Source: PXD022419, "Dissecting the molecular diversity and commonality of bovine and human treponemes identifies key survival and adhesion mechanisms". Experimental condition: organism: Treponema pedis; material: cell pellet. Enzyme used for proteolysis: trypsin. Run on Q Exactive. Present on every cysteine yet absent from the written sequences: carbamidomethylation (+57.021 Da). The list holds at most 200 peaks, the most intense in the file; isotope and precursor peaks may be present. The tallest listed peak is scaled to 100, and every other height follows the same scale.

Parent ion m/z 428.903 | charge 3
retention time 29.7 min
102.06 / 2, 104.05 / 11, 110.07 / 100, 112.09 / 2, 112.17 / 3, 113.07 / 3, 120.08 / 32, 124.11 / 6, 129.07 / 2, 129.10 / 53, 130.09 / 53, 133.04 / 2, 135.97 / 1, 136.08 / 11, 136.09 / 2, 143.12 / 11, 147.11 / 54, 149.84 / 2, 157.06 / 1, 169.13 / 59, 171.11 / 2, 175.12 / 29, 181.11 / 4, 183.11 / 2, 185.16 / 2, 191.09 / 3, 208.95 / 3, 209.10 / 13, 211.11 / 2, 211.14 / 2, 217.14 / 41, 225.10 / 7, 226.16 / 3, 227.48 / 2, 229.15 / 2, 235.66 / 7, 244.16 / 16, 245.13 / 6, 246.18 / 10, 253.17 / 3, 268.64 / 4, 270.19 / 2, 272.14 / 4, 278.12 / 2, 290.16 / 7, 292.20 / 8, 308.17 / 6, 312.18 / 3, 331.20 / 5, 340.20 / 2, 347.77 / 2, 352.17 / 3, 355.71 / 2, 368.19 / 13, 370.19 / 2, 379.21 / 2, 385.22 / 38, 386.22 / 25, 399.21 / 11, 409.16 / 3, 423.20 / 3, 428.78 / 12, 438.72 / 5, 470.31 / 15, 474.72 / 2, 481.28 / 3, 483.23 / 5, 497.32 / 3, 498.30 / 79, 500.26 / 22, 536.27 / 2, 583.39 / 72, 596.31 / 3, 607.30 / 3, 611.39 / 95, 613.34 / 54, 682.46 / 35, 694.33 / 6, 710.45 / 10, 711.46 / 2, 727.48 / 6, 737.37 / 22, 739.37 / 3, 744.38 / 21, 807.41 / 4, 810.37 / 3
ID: GLHAVLSAHSHR
Assignment confidence: 0.99
Backbone bonds with an ion: 10 of 11 | Protein match: 5'-nucleotidase (TPE_0395, S6A2R0)
Assigned peaks:
110.07,imm. H
112.09,imm. R-NH3
143.12,a2
171.11,b2
175.12,y1
268.64,y4^2+
290.16,b3-H2O
308.17,b3
312.18,y2
379.21,b4
399.21,y3
536.27,y4
607.30,y5
694.33,y6
807.41,y7